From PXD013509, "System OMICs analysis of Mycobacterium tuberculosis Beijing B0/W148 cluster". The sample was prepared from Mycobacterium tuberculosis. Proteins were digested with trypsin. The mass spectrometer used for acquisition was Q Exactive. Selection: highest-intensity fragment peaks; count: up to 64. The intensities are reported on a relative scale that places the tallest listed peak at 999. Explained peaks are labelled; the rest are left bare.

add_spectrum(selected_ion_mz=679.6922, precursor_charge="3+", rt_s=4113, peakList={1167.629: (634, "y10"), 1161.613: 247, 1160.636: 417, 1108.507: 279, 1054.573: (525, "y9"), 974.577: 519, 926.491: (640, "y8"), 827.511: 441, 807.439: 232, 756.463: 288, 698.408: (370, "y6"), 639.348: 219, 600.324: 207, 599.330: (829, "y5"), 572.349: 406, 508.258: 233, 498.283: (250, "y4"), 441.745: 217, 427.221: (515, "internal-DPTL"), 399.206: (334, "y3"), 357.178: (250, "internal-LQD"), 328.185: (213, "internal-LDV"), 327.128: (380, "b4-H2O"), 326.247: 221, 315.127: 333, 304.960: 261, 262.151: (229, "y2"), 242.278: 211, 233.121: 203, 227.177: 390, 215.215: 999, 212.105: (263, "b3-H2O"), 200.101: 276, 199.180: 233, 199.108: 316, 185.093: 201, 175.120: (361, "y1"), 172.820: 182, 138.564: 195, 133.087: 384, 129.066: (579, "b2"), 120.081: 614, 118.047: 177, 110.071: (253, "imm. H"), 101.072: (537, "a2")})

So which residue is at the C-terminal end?
R = arginine.

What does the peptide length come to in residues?
A total of 19 residues.

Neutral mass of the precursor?
2036.055 Da, i.e. (m/z − 1.00728) × 3.

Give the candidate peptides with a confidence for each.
{"GATDPTLDVLQDLVTVHSR": "very strong, 99%"}

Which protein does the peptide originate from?
Arylamine N-acetyltransferase (nat, P9WJI5), residues 16 to 34.

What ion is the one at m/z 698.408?
Ion: y6. m/z: 698.408. Corresponds to the last 6 residues (VTVHSR), charge 1+.